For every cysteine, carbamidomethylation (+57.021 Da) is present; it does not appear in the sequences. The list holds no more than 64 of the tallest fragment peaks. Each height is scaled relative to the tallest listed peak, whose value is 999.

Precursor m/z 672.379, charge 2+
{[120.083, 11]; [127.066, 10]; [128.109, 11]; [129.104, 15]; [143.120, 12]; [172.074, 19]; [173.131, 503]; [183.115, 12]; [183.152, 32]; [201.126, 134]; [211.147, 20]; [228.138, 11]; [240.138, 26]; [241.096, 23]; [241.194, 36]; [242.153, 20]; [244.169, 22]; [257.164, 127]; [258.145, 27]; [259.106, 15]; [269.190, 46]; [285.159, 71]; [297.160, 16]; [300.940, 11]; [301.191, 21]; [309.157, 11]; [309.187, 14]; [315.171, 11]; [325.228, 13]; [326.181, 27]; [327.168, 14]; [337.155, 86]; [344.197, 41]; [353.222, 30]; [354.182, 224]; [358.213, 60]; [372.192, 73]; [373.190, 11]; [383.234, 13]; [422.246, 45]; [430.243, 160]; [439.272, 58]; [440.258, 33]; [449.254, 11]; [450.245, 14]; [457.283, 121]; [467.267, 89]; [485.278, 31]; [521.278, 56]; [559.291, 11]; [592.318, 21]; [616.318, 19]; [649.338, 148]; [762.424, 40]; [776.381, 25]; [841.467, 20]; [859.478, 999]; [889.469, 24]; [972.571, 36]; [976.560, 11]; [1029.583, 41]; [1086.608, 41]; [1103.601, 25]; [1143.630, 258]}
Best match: SIGGGLPIGAYGGPK (99%)
Modified residues: none
Chemical formula: C61H98N16O18
Monoisotopic mass: 1342.7245 Da
Matched intensity: 81%
Bond coverage: 12 of 14
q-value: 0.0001
Protein: Glutamate-1-semialdehyde 2,1-aminomutase (hemL, A0AAW9JTK6)
Position in protein: 270-284
Species: Carnobacterium maltaromaticum
Precursor neutral mass: 1342.743 Da
Annotated peaks: 859.478 = y9, 173.131 = a2, 1143.630 = y13, 354.182 = b5-H2O, 430.243 = y9++, 649.338 = y7, 201.126 = b2, 457.283 = a6, 467.267 = b6-H2O, 372.192 = b5, 285.159 = int(IGGG), 358.213 = y4, 521.278 = y5, 1086.608 = y12, 344.197 = a5, 1029.583 = y11, 762.424 = y8, 972.571 = y10, 183.152 = int(LP-CO), 485.278 = b6, 258.145 = b3, 240.138 = b3-H2O, 244.169 = y2, 301.191 = y3, 592.318 = y6, 211.147 = int(LP), 242.153 = int(IGA), 172.074 = int(GGG), 297.160 = b4-H2O, 129.104 = y1-H2O, 183.115 = b2-H2O, 315.171 = b4, 559.291 = int(PIGAYG), 228.138 = int(IGG)

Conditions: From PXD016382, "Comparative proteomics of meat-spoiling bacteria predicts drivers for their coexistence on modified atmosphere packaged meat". Conditions of this sample: material: bacterial cells; medium: meat simulation medium; time: exponential growth phase. Digest: trypsin. MS2 spectra: HCD, acquired on Q Exactive HF-X.